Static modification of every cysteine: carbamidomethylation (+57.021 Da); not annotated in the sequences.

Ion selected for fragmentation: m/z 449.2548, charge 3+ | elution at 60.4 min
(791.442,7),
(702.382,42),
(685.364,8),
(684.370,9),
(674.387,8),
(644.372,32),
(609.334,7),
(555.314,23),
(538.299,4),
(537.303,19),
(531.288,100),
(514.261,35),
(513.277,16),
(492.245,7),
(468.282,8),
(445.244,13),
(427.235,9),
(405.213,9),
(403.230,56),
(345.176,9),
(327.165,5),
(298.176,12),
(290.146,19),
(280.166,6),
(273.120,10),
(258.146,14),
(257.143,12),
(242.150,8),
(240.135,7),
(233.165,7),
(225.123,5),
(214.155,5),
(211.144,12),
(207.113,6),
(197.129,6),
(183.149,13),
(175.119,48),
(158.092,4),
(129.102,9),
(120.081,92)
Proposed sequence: KEPLSFLQIDR (prob. 0.99)
Modified residues: none
Molecular formula: C61H100N16O18
Calculated mass: 1344.7402 Da
Precursor mass error: +1.8 ppm
Intensity explained: 88%
Backbone bonds with an ion: 9 of 10
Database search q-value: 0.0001
From protein: DUF1015 family protein (GQ588_01345, A0A857DFU2)
Species: Dehalobacter restrictus
Precursor neutral mass: 1344.743 Da
Residues the ladder does not order: P3-L4
Fragment assignments:
- y4, 531.288
- imm F, 120.081
- y3, 403.230
- y1, 175.119
- b6, 702.382
- y4-NH3, 514.261
- y5, 644.372
- b5, 555.314
- b5-H2O, 537.303
- y2, 290.146
- y4-H2O, 513.277
- b2, 258.146
- int. PLSF, 445.244
- int. PL-CO, 183.149
- int. PLS, 298.176
- int. PL, 211.144
- y4-H2O^2, 257.143
- y2-NH3, 273.120
- b6-H2O, 684.370
- a6, 674.387
- b4, 468.282
- int. LQ, 242.150
- y10^2, 609.334
- y6, 791.442
- b2-H2O, 240.135
- int. PLS-H2O, 280.166
- int. LQ-CO, 214.155
- y1-NH3, 158.092

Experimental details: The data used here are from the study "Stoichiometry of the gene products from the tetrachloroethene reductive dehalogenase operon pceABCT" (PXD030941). Sample from Dehalobacter restrictus. enzyme=trypsin. The spectra come from Orbitrap Exploris 480, and fragmentation was by HCD.